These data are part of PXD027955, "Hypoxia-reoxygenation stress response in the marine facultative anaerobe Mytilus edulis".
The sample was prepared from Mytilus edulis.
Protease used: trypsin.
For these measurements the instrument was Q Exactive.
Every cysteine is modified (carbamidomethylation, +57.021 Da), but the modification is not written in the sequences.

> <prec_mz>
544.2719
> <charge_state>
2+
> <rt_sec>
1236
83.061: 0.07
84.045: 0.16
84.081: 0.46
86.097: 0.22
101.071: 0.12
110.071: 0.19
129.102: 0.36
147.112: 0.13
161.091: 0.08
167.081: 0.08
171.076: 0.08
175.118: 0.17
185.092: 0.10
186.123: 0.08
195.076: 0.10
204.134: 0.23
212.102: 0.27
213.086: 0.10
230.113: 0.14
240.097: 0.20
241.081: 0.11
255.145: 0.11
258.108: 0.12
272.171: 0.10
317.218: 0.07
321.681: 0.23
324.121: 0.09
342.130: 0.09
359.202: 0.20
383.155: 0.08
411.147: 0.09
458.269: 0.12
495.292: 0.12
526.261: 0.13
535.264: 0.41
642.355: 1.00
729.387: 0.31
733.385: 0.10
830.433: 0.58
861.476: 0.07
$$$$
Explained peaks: 84.045 imm E-H2O; 101.071 a1+; 167.081 internal SP-H2O; 175.118 y1+; 185.092 internal SP; 230.113 a2+; 240.097 b2-H2O+; 241.081 b2-NH3+; 255.145 y2-NH3+; 258.108 b2+; 272.171 y2+; 321.681 y6++; 342.130 b3-NH3+; 359.202 y3+; 458.269 y4+; 535.264 precursor-H2O++; 642.355 y6+; 729.387 y7+; 830.433 y8+
Sequences that fit: {"QETSPSVSPR": 0.99}
Elemental formula: C44H74N14O18
Calculated monoisotopic mass: 1086.5306 Da
Intensity explained: 58%
Cleavages seen: 7 of 9
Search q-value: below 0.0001
Source protein: SCRIB (MEDL_5101, A0A8S3Q6B9)
Species: Mytilus edulis
Order not shown by the fragments: Q1-E2, P5-S6